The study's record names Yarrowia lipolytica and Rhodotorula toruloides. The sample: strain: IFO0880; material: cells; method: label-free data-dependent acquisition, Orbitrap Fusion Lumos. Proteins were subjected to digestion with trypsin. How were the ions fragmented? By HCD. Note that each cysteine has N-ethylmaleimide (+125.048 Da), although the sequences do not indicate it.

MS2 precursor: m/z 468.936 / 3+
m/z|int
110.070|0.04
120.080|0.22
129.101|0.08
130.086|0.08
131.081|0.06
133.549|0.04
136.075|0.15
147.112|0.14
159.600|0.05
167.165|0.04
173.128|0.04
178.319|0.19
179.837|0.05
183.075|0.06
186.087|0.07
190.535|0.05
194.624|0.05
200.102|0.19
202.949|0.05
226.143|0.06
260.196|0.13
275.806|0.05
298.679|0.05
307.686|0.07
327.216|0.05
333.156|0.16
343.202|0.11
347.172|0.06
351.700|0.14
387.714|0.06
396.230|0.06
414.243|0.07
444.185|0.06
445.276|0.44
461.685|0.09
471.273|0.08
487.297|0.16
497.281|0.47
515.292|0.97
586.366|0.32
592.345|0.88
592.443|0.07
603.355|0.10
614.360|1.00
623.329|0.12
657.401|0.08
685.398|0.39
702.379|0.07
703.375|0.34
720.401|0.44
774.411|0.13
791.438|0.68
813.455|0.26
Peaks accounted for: 147.112 is y1 +K; 260.196 is y2 +L; 445.276 is y4 +GQ; 592.345 is y5 +F; 720.401 is y6 +Q; 791.438 is y7 +A; 327.216 is b3 +RGI; 414.243 is b4 +S; 515.292 is b5 +T; 614.360 is b6 +V; 307.686 is b6(2+); 685.398 is b7 +A; 343.202 is b7(2+); 813.455 is b8 +Q; 129.101 is y1-H2O; 130.086 is y1-NH3; 703.375 is y6-NH3; 774.411 is y7-NH3; 387.714 is y7-NH3(2+); 497.281 is b5-H2O; 298.679 is b6-H2O(2+); 487.297 is a5; 586.366 is a6; 657.401 is a7; 186.087 is int(GQ); 200.102 is int(AQ); 333.156 is int(QFG); 347.172 is int(AQF); 120.080 is immonium F
Peptide candidates: {"RGISTVAQFGQLK": "99%"}
Molecular formula: C62H105N19O18
Theoretical neutral mass: 1403.7885 Da
Explained intensity: 82%
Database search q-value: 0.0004
Neutral mass: 1403.786 Da
Order not fixed by the main ion series: R1-I3, G10-Q11